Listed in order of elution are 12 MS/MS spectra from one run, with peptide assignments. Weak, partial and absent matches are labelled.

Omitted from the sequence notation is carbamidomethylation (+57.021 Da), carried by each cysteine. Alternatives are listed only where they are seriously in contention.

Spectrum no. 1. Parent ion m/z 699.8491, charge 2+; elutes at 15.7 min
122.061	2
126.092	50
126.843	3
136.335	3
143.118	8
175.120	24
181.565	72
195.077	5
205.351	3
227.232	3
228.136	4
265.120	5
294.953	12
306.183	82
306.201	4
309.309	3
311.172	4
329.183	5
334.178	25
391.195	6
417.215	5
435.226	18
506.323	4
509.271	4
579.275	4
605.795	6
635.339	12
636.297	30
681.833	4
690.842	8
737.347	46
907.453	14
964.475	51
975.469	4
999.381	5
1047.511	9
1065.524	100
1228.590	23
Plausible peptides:
1. K[+42.0106]YTGK[+42.0106]TGSTTDR, 0.90
Mass error: +3.6 ppm; Source protein: Protein phosphatase methylesterase 1 (PPE1, P38796); Residues: 54-65; Protein's organism: Saccharomyces cerevisiae
Assignments: 126.092 (immonium K(ac)-NH3), 143.118 (a_1), 175.120 (y_1), 228.136 (internal-GK[+42.0106]), 265.120 (internal-YT), 306.183 (a_2), 311.172 (internal-TGK[+42.0106]-H2O), 329.183 (internal-TGK[+42.0106]), 334.178 (b_2), 391.195 (y_3), 417.215 (b_3-H2O), 435.226 (b_3), 579.275 (y_5), 605.795 (y_11-H2O++), 636.297 (y_6), 690.842 (precursor-H2O++), 737.347 (y_7), 907.453 (b_8), 964.475 (y_9), 1047.511 (y_10-H2O), 1065.524 (y_10), 1228.590 (y_11)

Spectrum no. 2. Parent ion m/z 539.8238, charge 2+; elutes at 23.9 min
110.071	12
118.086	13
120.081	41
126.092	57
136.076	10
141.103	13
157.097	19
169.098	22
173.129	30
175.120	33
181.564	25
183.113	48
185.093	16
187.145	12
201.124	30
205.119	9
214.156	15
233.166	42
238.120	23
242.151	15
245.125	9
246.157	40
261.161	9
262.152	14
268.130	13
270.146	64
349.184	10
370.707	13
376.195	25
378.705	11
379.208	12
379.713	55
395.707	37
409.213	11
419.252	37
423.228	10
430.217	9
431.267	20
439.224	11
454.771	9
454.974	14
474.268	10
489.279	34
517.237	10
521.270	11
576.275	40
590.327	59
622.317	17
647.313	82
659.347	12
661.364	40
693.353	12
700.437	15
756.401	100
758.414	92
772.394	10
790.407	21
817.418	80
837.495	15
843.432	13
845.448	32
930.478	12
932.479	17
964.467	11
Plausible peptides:
1. K[+42.0106]AHELK[+42.0106]LR, 0.40
Assignments: 110.071 (immonium H), 126.092 (immonium K(ac)-NH3), 175.120 (y_1), 214.156 (a_2), 242.151 (b_2), 379.208 (b_3), 419.252 (y_6++), 454.771 (y_7++), 700.437 (y_5), 837.495 (y_6)

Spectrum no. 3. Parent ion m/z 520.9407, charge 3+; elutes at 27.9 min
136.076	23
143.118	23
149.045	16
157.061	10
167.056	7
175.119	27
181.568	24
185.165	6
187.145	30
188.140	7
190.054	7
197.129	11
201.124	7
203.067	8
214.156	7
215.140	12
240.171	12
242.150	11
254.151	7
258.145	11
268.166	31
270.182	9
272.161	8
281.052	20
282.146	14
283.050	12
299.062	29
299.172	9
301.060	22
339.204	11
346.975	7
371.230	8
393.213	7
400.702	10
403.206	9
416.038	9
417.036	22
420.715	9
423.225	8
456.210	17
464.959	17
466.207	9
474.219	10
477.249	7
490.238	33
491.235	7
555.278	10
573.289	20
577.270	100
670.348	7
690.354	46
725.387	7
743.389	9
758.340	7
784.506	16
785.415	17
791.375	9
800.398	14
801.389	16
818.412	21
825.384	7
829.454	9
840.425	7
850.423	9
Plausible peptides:
1. SDTK[+42.0106]VK[+42.0106]QLSSNNR, 0.90
Mass error: +6.3 ppm; Source protein: Histone deacetylase HOS3 (HOS3, Q02959); Residues: 556-568; Protein's organism: Saccharomyces cerevisiae
Assignments: 143.118 (immonium K(ac)), 175.119 (y_1), 203.067 (b_2), 371.230 (internal-TK[+42.0106]V), 400.702 (y_7-H2O++), 403.206 (y_3), 456.210 (b_4-H2O), 474.219 (b_4), 490.238 (y_4), 555.278 (b_5-H2O), 573.289 (b_5), 577.270 (y_5), 690.354 (y_6), 725.387 (b_6-H2O), 743.389 (b_6), 800.398 (y_7-H2O), 801.389 (y_7-NH3), 818.412 (y_7)

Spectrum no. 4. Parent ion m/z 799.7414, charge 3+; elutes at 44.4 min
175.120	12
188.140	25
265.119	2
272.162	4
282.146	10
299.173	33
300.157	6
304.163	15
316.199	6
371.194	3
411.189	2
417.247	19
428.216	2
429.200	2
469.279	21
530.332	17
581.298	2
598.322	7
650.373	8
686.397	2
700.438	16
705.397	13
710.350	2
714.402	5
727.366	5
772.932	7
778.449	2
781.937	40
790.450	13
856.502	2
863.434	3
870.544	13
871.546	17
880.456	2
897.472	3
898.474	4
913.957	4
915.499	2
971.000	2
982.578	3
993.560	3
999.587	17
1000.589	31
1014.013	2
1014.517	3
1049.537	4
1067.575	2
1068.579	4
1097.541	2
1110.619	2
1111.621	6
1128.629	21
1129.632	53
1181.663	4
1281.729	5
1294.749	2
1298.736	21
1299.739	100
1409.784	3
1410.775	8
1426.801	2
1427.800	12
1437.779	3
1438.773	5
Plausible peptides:
1. K[+42.0106]EASLTDSSNESLHK[+42.0106]VVQNAR, 0.40
Assignments: 175.120 (y_1), 272.162 (a_2), 282.146 (b_2-H2O), 300.157 (b_2), 371.194 (b_3), 429.200 (b_8-NH3++), 686.397 (y_6), 856.502 (y_7), 863.434 (y_15++), 913.957 (y_16++), 993.560 (y_8), 1014.013 (y_18++), 1014.517 (y_18++ M+1), 1049.537 (y_19++)

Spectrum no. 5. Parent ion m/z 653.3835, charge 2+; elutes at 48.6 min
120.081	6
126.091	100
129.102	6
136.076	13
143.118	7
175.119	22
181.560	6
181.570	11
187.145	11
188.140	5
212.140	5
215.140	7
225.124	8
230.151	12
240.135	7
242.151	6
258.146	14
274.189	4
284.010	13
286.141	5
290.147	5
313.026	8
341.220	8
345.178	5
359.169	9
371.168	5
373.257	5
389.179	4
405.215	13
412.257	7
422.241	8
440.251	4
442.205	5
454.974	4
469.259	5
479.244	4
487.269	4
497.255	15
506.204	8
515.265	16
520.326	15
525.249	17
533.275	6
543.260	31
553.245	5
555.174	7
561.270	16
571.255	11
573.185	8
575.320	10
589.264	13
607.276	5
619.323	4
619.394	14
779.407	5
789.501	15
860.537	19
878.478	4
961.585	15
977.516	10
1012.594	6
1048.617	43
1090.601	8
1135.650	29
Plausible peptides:
1. K[+42.0106]SSTAK[+42.0106]VFVVR, 0.90
Mass error: +5.5 ppm; Source protein: Small ribosomal subunit protein uS9m (MRPS9, P38120); Residues: 161-171; Protein's organism: Saccharomyces cerevisiae
Assignments: 120.081 (immonium F), 126.091 (immonium K(ac)-NH3), 143.118 (a_1), 175.119 (y_1), 230.151 (a_2), 240.135 (b_2-H2O), 258.146 (b_2), 274.189 (y_2), 341.220 (internal-AK[+42.0106]V), 345.178 (b_3), 373.257 (y_3), 520.326 (y_4), 619.394 (y_5), 789.501 (y_6), 860.537 (y_7), 961.585 (y_8), 1048.617 (y_9), 1135.650 (y_10)

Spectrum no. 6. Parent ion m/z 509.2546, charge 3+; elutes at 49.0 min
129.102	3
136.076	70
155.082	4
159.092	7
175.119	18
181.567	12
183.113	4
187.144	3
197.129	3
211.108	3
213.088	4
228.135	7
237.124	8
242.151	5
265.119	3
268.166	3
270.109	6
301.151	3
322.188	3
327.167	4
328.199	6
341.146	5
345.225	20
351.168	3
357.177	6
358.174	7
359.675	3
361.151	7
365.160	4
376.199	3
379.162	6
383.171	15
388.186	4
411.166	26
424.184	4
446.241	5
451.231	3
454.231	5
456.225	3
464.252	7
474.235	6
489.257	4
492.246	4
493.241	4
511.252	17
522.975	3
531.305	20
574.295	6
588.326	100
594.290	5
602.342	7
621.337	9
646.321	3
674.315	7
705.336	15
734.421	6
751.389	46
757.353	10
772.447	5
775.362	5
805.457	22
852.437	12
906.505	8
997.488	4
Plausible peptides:
1. GPDAK[+42.0106]YTYGWK[+42.0106]R, 0.90
Mass error: +3.8 ppm; Source protein: Vacuolar zinc transporter ZRC1 (ZRC1, P20107); Residues: 63-74; Protein's organism: Saccharomyces cerevisiae
Assignments: 136.076 (immonium Y), 155.082 (b_2), 159.092 (immonium W), 175.119 (y_1), 213.088 (internal-PD), 237.124 (internal-YT-CO), 242.151 (internal-AK[+42.0106]), 265.119 (internal-YT), 270.109 (b_3), 328.199 (y_2-NH3), 341.146 (b_4), 345.225 (y_2), 357.177 (internal-DAK[+42.0106]), 376.199 (y_5++), 388.186 (b_7++), 454.231 (internal-PDAK[+42.0106]), 493.241 (b_5-H2O), 511.252 (b_5), 531.305 (y_3), 588.326 (y_4), 646.321 (a_6), 674.315 (b_6), 751.389 (y_5), 757.353 (b_7-H2O), 775.362 (b_7), 852.437 (y_6), 997.488 (y_7-H2O)

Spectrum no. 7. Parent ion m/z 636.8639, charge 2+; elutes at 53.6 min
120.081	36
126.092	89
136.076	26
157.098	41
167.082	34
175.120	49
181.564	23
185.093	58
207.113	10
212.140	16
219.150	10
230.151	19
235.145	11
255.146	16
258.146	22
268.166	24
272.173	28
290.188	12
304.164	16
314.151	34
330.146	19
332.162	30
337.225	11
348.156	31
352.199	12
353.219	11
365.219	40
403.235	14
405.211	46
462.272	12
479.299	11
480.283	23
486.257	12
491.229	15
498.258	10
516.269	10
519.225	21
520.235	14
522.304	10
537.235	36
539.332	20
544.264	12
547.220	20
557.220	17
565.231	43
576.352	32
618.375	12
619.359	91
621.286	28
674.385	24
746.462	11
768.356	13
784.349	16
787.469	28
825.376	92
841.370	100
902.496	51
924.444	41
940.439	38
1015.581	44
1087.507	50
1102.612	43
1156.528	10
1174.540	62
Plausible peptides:
1. K[+42.0106]SIDLSK[+42.0106]IER, 0.90
Mass error: +3.7 ppm; Source protein: Uncharacterized protein TRE1 (TRE1, Q08919); Residues: 154-163; Protein's organism: Saccharomyces cerevisiae
Assignments: 126.092 (immonium K(ac)-NH3), 175.120 (y_1), 230.151 (a_2), 258.146 (b_2), 304.164 (y_2), 353.219 (b_3-H2O), 486.257 (b_4), 674.385 (y_5), 787.469 (y_6), 902.496 (y_7), 1015.581 (y_8), 1102.612 (y_9)

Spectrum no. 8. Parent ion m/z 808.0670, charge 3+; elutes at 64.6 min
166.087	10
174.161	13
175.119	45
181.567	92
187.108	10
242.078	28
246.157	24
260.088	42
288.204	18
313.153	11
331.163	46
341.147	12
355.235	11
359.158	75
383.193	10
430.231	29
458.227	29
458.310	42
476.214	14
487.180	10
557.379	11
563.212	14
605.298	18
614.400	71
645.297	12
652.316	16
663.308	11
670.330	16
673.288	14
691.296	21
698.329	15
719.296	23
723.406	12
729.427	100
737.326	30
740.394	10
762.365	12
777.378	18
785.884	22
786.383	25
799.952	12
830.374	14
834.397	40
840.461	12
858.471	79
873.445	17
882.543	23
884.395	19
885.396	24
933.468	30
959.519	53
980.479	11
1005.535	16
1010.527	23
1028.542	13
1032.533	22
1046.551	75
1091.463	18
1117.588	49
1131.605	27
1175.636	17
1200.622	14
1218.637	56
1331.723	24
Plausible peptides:
1. GSDVVFGDQDALTASTENGVK[+43.0058]LR, 0.90
Mass error: +0.8 ppm; Source protein: Nucleolar GTP-binding protein 1 (NOG1, Q02892); Residues: 562-584; Protein's organism: Saccharomyces cerevisiae
Assignments: 175.119 (y_1), 242.078 (b_3-H2O), 260.088 (b_3), 288.204 (y_2), 331.163 (a_4), 341.147 (b_4-H2O), 359.158 (b_4), 430.231 (a_5), 458.227 (b_5), 605.298 (b_6), 729.427 (y_6), 840.461 (y_7-H2O), 858.471 (y_7), 959.519 (y_8), 1028.542 (y_9-H2O), 1032.533 (y_19++), 1046.551 (y_9), 1091.463 (b_11), 1117.588 (y_10), 1200.622 (y_11-H2O), 1218.637 (y_11), 1331.723 (y_12)

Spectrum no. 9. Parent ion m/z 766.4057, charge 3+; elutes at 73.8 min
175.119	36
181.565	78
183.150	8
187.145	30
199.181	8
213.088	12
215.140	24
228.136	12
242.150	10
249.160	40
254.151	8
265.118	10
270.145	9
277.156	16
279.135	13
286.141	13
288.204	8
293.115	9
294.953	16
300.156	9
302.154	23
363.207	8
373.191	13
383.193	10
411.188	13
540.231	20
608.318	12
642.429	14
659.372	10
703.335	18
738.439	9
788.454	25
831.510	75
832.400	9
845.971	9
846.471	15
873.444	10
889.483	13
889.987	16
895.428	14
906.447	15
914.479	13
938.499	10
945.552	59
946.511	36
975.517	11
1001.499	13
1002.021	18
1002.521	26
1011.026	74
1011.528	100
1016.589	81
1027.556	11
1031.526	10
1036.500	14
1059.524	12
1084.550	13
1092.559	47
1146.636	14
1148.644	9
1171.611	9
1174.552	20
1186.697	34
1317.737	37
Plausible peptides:
1. IYENSDTK[+42.0106]RPFFDLK[+42.0106]ALR, 0.85
Mass error: +4.4 ppm; Source protein: NuA3 HAT complex component PDP3 (PDP3, Q06188); Residues: 238-255; Protein's organism: Saccharomyces cerevisiae
Assignments: 175.119 (y_1), 249.160 (a_2), 277.156 (b_2), 288.204 (y_2), 642.429 (y_5), 788.454 (y_12++), 845.971 (y_13++), 846.471 (y_13++ M+1), 889.483 (y_14++), 889.987 (y_14++ M+1), 946.511 (y_15++), 1002.021 (y_16-H2O++), 1002.521 (y_16-NH3++), 1011.026 (y_16++), 1011.528 (y_16++ M+1), 1092.559 (y_17++), 1148.644 (y_9)

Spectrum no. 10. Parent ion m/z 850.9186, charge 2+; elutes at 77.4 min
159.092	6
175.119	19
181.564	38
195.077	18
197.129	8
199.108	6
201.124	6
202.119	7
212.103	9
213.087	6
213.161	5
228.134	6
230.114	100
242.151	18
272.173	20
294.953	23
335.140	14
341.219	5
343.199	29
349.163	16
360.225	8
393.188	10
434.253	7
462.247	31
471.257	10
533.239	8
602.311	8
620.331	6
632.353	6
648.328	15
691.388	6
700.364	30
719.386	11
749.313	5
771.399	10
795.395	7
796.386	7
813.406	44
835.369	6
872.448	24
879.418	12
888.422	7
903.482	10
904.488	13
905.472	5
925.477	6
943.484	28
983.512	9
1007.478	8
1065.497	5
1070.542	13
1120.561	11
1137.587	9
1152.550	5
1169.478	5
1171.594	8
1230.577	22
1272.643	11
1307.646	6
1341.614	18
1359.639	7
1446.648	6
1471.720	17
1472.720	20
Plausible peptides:
1. TQLQCSGLPNHLWF, 0.99
Mass error: +5.0 ppm
Assignments: 159.092 (immonium W), 202.119 (a_2), 212.103 (b_2-H2O), 213.087 (b_2-NH3), 230.114 (b_2), 343.199 (b_3), 349.163 (internal-PNH), 462.247 (internal-LPNH), 471.257 (b_4), 602.311 (y_4), 648.328 (internal-PNHLW), 796.386 (y_6-NH3), 813.406 (y_6), 888.422 (b_8), 983.512 (y_8), 1070.542 (y_9), 1230.577 (y_10), 1341.614 (y_11-NH3), 1471.720 (y_12), 1472.720 (y_12 M+1)

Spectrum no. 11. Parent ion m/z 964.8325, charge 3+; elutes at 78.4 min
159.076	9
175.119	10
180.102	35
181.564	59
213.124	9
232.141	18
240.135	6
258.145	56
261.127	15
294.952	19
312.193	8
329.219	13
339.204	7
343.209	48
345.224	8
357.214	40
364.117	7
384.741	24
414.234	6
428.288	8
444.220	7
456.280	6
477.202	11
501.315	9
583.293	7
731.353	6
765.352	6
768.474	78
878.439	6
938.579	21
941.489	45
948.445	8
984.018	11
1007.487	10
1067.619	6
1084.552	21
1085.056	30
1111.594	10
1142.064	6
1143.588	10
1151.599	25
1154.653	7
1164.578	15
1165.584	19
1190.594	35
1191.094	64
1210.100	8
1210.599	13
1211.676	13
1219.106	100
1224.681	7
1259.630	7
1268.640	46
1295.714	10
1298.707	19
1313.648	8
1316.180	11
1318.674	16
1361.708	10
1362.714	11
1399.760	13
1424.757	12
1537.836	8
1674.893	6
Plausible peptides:
1. LM[+15.9949]SELPSLQSDHLEALK[+42.0106]PICLDPAR at M+1, 0.99
Source protein: Pre-tRNA-processing protein PTA1 (PTA1, Q01329); Residues: 713-737; Protein's organism: Saccharomyces cerevisiae
Assignments: 175.119 (y_1), 261.127 (b_2), 343.209 (y_3), 364.117 (internal-M[+15.9949]SE), 477.202 (b_4), 731.353 (y_6), 941.489 (y_8), 1111.594 (y_9), 1151.599 (y_20++), 1224.681 (y_10), 1295.714 (y_11), 1316.180 (y_23++), 1424.757 (y_12), 1537.836 (y_13), 1674.893 (y_14)

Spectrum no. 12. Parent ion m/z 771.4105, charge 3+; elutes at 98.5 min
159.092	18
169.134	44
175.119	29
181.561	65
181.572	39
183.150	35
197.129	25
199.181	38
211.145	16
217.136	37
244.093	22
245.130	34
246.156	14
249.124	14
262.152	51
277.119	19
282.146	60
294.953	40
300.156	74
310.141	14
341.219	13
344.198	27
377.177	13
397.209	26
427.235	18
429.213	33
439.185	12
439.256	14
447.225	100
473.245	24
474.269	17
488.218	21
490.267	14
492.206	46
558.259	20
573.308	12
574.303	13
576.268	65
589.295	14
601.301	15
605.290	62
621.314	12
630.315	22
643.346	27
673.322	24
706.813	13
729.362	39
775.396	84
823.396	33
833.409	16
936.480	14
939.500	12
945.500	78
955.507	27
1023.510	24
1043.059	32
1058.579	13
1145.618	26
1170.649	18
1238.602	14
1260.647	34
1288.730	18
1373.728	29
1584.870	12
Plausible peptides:
1. LMDQIQPIIDSLK[+42.0106]K[+42.0106]IDDSR, 0.90
Mass error: +0.1 ppm; Source protein: Transcription initiation factor IIE subunit alpha (TFA1, P36100); Residues: 175-193; Protein's organism: Saccharomyces cerevisiae
Assignments: 175.119 (y_1), 217.136 (a_2), 245.130 (b_2), 262.152 (y_2), 377.177 (y_3), 439.256 (internal-PIID), 488.218 (b_4), 492.206 (y_4), 573.308 (y_9++), 601.301 (b_5), 605.290 (y_5), 729.362 (b_6), 775.396 (y_6), 939.500 (b_8), 945.500 (y_7), 1058.579 (y_8), 1145.618 (y_9), 1260.647 (y_10), 1373.728 (y_11)

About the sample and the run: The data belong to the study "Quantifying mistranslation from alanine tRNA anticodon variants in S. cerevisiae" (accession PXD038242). Species of origin: Saccharomyces cerevisiae. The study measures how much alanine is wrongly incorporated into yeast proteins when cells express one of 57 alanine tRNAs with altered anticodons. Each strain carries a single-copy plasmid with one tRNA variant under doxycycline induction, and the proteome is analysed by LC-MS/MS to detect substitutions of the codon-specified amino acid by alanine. Sample conditions: material: cells; medium: medium lacking leucine and uracil. Peptides were produced with trypsin as the protease. Data were collected with HCD fragmentation on Orbitrap Eclipse.